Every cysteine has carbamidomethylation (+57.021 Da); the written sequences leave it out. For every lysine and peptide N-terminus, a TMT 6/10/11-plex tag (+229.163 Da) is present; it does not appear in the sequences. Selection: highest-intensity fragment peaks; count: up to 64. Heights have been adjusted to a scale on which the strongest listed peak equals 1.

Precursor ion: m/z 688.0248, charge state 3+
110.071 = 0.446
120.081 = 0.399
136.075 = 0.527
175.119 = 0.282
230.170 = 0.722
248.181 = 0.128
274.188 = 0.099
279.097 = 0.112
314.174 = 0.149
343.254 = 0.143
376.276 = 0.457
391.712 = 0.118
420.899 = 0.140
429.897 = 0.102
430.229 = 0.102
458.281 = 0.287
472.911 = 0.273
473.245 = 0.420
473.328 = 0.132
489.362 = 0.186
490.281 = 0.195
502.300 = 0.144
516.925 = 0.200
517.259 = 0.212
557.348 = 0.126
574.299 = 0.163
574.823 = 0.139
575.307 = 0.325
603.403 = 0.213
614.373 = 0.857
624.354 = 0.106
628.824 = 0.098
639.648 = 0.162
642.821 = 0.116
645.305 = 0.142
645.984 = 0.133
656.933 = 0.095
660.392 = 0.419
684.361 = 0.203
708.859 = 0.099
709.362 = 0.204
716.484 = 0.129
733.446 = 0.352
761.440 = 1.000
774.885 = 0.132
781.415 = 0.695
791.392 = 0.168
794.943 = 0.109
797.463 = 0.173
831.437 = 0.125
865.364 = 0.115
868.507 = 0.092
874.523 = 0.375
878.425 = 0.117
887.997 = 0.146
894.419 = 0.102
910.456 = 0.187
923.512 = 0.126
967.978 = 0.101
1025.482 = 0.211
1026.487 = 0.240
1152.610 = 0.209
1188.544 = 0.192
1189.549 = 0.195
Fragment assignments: y1 = 175.119, y4 = 490.281, y5^2 = 314.174, y6 = 684.361, y7 = 781.415, y8 = 910.456, y9 = 1025.482, y10 = 1188.544, b1 = 343.254, b2 = 458.281, b3 = 557.348, b4 = 614.373, b5 = 761.440, b6 = 874.523, b8 = 1152.610, a5 = 733.446, internal-YD = 279.097, imm. H = 110.071, imm. F = 120.081, imm. Y = 136.075, cleaved tag = 230.170, y9 13C = 1026.487, y10 13C = 1189.549
ID: IDVGFIYDEPGHAIMR (almost certain, 99%)
Formula: C91[13C]4H145N22[15N]O26S | Calculated mass: 2061.0556 Da | Matched intensity: 55% | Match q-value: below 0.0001 | From protein: C2 domain-containing protein (MYOF, A0ABI7XJ63) | Residues: 282-297 | Protein's organism: Felis catus | Measured neutral mass: 2061.053 Da | Stretches of unproven order: A13-M15

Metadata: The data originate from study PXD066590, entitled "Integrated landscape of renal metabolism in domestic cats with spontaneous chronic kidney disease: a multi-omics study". Organism: Felis catus. Conditions of this sample: material: kidney medulla. Peptides were produced with trypsin as the protease. What were the spectra measured on? Orbitrap Fusion Lumos.